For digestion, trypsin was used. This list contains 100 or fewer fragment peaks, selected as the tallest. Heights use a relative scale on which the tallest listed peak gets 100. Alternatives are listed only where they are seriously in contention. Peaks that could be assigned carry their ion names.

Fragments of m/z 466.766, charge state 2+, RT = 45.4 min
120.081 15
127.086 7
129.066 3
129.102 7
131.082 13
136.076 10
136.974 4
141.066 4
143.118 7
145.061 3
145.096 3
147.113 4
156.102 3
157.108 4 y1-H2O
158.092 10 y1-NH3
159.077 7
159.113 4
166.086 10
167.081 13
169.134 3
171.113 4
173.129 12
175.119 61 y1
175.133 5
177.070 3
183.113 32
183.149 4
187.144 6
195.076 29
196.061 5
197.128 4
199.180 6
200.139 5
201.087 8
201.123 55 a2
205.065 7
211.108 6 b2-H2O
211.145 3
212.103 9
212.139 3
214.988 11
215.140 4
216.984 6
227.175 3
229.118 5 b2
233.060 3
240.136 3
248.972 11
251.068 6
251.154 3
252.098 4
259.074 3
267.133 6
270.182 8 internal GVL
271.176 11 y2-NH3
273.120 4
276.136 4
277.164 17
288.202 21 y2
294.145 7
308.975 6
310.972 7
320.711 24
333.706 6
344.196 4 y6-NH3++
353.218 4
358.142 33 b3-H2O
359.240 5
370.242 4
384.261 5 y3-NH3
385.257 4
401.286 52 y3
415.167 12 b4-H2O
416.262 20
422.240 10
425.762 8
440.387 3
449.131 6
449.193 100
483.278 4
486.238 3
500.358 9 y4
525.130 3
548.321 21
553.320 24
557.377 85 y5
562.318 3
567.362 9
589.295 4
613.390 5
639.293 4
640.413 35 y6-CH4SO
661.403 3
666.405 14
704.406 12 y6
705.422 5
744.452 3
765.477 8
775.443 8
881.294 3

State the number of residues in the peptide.
Residue count: 8.

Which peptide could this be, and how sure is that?
EVM[+15.9949]GVLIR
Posterior probability: 99%
Likely co-fragmented peptide: EM[+15.9949]GTAEVLHGLAR/3 at m/z 467.24, with y3 359.240, y4 416.262, y5 553.320, y6 666.405, y7 765.477